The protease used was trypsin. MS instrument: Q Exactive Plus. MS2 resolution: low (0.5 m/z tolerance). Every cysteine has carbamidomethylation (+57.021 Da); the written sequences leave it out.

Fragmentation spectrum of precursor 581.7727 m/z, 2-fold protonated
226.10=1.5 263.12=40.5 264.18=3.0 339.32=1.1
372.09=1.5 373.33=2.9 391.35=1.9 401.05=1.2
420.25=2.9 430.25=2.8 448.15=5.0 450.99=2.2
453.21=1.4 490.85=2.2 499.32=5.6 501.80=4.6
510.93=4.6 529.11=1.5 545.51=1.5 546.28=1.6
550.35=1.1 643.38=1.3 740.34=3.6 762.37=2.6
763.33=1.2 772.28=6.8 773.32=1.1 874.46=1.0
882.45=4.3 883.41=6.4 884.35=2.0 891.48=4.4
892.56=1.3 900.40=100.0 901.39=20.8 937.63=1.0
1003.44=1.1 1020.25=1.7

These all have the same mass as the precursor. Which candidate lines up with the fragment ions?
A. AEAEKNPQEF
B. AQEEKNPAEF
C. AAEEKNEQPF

(C)
b and y ions matched: 8 for A, 2 for B and 14 for C.

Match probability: 0.99
Peak annotations: 263.12 is y2+, 762.37 is y6+, 891.48 is y7+, 510.93 is y8++, 772.28 is b7+, 900.40 is b8+, 499.32 is b9++, 501.80 is y8-H2O++, 882.45 is b8-H2O+, 883.41 is b8-NH3+, 763.33 is y6+ isotope, 773.32 is b7+ isotope, 884.35 is b8-NH3+ isotope, 892.56 is y7+ isotope, 901.39 is b8+ isotope